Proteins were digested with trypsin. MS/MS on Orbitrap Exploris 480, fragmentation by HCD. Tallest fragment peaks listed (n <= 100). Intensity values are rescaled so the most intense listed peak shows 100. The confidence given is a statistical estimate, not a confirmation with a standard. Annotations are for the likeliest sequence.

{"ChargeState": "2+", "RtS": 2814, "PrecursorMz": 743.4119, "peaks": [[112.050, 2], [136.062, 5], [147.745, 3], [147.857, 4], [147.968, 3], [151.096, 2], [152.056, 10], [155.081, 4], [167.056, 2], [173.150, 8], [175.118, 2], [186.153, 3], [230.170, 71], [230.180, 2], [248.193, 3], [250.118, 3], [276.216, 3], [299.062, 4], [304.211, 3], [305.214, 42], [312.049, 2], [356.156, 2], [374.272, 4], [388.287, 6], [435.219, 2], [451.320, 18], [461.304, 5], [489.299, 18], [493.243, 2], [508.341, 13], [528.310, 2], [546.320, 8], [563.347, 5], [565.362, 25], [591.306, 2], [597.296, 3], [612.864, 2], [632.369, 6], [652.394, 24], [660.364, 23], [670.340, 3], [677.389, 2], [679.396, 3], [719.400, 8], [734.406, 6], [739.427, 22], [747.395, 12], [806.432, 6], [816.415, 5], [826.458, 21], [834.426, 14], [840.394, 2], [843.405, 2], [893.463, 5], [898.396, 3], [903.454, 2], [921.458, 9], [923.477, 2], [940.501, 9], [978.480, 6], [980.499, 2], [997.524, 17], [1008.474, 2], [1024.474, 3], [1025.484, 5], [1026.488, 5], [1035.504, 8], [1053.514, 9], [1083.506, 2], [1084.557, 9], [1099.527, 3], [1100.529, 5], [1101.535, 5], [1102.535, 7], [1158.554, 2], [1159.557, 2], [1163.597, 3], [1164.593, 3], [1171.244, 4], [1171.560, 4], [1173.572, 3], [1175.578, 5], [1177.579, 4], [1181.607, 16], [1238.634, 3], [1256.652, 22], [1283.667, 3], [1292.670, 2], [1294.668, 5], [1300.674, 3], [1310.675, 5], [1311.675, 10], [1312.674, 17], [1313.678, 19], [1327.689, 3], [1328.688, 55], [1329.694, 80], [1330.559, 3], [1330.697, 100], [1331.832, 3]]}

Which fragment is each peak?
ion	m/z
tag ion	305.214
a1	374.272
y1	451.320
a2	461.304
b2	489.299
y2	508.341
b3-H2O	528.310
b3	546.320
y3	565.362
a4	632.369
y4	652.394
b4	660.364
a5	719.400
precursor-H2O²⁺	734.406
y5	739.427
b5	747.395
a6	806.432
b6-H2O	816.415
y6	826.458
b6	834.426
a7	893.463
b7-H2O	903.454
b7	921.458
y7-NH3	923.477
y7	940.501
b8	978.480
y8-NH3	980.499
y8	997.524
b9	1035.504
y9	1084.557

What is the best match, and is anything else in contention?
[TMTpro]-PSGNSSSGGK[TMTpro] (confidence 0.99)

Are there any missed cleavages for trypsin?
Count: 0.

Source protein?
Putative PIN1-like protein (PIN1P1, O15428), residues 37 to 46; it is shared, with other genes numbering 1.

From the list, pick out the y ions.
y1, y2, y3, y4, y5, y6, y7, y8 and y9.